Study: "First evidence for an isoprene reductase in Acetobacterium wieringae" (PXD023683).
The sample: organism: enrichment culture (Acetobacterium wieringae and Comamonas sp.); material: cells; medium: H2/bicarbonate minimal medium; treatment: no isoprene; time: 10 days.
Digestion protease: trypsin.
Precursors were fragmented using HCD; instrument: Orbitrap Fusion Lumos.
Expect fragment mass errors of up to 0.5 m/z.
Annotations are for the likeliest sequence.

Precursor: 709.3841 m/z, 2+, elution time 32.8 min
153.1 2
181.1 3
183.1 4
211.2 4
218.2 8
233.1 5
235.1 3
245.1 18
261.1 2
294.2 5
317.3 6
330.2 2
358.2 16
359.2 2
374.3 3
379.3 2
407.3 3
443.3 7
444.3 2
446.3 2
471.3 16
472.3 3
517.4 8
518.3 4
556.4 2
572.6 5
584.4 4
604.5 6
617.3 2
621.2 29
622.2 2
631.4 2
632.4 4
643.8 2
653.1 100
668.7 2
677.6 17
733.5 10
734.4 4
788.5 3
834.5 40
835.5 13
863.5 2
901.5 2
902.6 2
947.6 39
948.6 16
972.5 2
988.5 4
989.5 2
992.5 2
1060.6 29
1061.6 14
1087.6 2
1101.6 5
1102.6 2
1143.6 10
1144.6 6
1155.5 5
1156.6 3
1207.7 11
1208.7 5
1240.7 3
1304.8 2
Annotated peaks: 218.2 y2 +AK | 317.3 y3 +V | 446.3 y4 +E | 517.4 y5 +A | 632.4 y6 +D | 733.5 y7 +T | 834.5 y8 +T | 947.6 y9 +I | 1060.6 y10 +I | 1207.7 y11 +M[Oxidation] | 604.5 y11²⁺ | 1304.8 y12 +P | 653.1 y12²⁺ | 211.2 b2 +IP | 358.2 b3 +M[Oxidation] | 471.3 b4 +I | 584.4 b5 +I | 901.5 b8 +TTD | 972.5 b9 +A | 1101.6 b10 +E | 183.1 a2 | 330.2 a3 | 443.3 a4 | 556.4 a5 | 359.2 b3 isotope | 472.3 b4 isotope | 734.4 y7 isotope | 835.5 y8 isotope | 948.6 y9 isotope | 1061.6 y10 isotope | 1102.6 b10 isotope | 1208.7 y11 isotope
Proposed peptide: IPM[Oxidation]IITTDAEVAK (0.99)
Formula: C62H108N14O21S | Calculated mass: 1416.7534 Da | Mass error: +0.2 ppm | Explained intensity: 71% | Bonds covered: 11 of 12 | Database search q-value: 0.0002 | Residues the ladder does not order: A12-K13